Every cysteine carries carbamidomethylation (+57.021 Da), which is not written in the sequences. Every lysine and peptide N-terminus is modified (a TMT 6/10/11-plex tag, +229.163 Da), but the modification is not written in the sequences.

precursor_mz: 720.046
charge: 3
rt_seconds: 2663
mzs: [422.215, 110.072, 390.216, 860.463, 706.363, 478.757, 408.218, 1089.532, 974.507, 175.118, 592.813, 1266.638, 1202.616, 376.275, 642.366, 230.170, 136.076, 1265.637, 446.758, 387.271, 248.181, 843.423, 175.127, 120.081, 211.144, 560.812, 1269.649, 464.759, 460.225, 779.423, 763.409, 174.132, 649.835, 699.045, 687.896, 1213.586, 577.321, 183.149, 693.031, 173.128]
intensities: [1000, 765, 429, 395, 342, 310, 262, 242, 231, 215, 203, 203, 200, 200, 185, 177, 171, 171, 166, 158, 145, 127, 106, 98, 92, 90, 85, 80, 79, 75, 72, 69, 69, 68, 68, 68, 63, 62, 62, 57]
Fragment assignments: y1+ +R 175.118, y3+ +VI 387.271, y6+ +NFD 763.409, y7+ +P 860.463, y8+ +N 974.507, y9+ +D 1089.532, y10+ +L 1202.616, b3+ +M(ox)TV 577.321, b4+ +E 706.363, b5+ +H 843.423, b5++ 422.215, b6++ +L 478.757, b8++ +LD 592.813, b9++ +N 649.835, b4-CH4SO+ 642.366, b5-CH4SO+ 779.423, imm(H) 110.072, imm(F) 120.081, intact tag 230.170
Hits:
1. M(ox)TVEHLLDNPNFDVIR, secure
Formula: C92[13C]4H153N24[15N]O29S | Calculated mass: 2157.1091 Da | Intensity explained: 64% | Bond coverage: 10 of 15 | Protein's organism: Oceanidesulfovibrio marinus | Observed mass: 2157.116 Da | Residues the ladder does not order: M1-V3, N11-D13, V14-I15

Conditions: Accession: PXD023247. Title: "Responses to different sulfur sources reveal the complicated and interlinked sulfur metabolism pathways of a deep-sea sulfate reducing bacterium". The sample was taken from Oceanidesulfovibrio marinus. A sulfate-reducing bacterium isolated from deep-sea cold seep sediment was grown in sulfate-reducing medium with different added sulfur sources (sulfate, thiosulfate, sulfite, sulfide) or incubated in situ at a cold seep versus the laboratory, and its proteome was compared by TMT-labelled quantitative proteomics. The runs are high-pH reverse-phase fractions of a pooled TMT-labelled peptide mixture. Experimental condition: run type: fraction series; strain: CS1; material: cells. Cleavage enzyme: trypsin. Tandem mass spectra were obtained on Q Exactive Plus by means of HCD fragmentation.